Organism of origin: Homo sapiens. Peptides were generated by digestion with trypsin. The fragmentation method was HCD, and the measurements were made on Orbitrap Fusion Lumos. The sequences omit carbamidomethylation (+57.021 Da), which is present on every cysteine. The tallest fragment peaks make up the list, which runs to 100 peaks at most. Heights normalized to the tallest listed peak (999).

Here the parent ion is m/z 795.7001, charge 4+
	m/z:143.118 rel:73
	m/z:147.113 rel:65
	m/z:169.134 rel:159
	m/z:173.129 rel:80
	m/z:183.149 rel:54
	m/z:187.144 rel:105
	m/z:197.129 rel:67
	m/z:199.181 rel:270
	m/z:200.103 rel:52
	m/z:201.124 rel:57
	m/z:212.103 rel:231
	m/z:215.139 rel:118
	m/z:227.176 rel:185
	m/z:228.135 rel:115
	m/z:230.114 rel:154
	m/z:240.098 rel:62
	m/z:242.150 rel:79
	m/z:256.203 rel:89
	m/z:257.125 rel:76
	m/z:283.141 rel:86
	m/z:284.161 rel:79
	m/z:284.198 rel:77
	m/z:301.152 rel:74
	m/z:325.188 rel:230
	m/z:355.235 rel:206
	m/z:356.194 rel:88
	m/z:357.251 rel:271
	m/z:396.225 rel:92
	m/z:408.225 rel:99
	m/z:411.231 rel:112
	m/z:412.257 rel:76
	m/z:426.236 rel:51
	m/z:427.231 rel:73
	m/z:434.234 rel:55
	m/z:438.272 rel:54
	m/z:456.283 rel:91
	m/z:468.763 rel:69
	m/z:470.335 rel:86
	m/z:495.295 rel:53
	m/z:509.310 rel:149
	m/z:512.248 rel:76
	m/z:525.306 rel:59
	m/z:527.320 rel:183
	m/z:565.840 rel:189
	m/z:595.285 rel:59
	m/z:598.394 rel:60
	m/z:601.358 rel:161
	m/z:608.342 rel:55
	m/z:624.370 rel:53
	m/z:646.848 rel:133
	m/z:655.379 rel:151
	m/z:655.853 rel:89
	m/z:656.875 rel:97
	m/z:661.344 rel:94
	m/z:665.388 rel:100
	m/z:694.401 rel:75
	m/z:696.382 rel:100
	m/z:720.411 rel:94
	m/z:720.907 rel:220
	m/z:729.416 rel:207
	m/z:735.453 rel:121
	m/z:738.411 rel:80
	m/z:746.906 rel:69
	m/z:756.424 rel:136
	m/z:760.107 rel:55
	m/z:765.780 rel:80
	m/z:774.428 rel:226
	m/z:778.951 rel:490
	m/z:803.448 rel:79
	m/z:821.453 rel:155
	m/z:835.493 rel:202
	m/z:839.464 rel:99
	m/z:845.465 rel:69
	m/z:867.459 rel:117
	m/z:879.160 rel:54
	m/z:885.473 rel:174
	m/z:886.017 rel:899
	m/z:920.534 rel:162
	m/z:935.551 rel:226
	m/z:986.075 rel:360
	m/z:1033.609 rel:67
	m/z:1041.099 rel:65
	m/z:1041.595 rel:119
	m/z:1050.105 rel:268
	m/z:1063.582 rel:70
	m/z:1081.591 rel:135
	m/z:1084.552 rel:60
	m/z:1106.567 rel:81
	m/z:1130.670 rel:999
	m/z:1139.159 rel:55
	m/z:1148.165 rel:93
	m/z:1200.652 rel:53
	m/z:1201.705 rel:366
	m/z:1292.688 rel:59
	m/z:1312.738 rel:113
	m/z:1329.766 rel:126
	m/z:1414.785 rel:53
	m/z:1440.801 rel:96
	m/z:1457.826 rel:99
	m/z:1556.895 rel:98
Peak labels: no ion series assigned
Possible identities: not identified